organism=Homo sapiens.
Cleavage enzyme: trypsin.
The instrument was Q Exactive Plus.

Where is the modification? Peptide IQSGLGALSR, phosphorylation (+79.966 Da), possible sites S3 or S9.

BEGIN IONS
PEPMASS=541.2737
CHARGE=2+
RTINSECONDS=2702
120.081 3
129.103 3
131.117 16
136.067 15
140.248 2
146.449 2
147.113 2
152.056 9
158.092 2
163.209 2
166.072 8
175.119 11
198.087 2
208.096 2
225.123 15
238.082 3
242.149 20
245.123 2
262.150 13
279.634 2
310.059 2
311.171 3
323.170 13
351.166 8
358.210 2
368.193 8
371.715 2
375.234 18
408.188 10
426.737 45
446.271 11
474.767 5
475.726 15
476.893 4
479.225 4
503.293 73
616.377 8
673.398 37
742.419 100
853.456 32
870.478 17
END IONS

y3 at 375.234, y5 at 503.293 and y7 at 673.398: consistent with S3, not with S9. The site of modification is S3; the peptide is IQS(ph)GLGALSR.

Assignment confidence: 99%
Marked peaks: 742.42 -> y8-H3PO4, 503.29 -> y5, 673.40 -> y7, 242.15 -> b2, 375.23 -> y3, 870.48 -> y9-H3PO4, 225.12 -> b2-NH3, 475.73 -> y9-H2O++, 262.15 -> y2, 446.27 -> y4, 175.12 -> y1, 616.38 -> y6, 368.19 -> b4-H3PO4, 311.17 -> b3-H3PO4, 371.72 -> y8-H3PO4++, 358.21 -> y3-NH3, 158.09 -> y1-NH3, 245.12 -> y2-NH3